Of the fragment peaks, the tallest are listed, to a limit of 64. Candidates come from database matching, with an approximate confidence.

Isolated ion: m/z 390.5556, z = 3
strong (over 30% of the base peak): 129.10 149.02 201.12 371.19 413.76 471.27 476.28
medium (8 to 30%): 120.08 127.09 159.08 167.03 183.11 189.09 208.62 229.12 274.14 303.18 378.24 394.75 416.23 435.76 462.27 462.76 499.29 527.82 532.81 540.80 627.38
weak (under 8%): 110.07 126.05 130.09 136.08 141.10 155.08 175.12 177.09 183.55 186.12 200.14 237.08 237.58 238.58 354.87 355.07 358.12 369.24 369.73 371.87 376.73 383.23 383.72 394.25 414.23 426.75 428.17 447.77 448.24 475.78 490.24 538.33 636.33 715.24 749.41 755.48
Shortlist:
- DLDAKKKPPSA (confidence 99%)
Modifications: none
Formula: C51H88N14O17
Calculated mass: 1168.6452 Da
Matched intensity: 45%
Bond coverage: 10 of 10
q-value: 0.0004
From protein: Short transmembrane mitochondrial protein 1 (STMP1, E0CX11)
Organism: Homo sapiens
Observed mass: 1168.645 Da
Order taken from the database: none
Ion assignments: 159.08 y2-H2O; 177.09 y2; 200.14 int AK; 201.12 a2; 229.12 b2; 274.14 y3; 369.24 y7-H2O++; 369.73 y7-NH3++; 371.19 y4; 378.24 y7++; 413.76 y8++; 462.27 y9-H2O++; 462.76 y9-NH3++; 471.27 y9++; 499.29 y5; 527.82 y10++; 540.80 b10++; 627.38 y6; 755.48 y7

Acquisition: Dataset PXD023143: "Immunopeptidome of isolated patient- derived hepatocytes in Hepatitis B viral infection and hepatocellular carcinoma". The biological material was derived from Homo sapiens. Conditions of this sample: extract: HLA-I bound peptides (immunoprecipitation). No enzymatic digestion preceded the measurement of these peptides. Tandem mass spectra were obtained on Orbitrap Fusion Lumos by means of HCD fragmentation.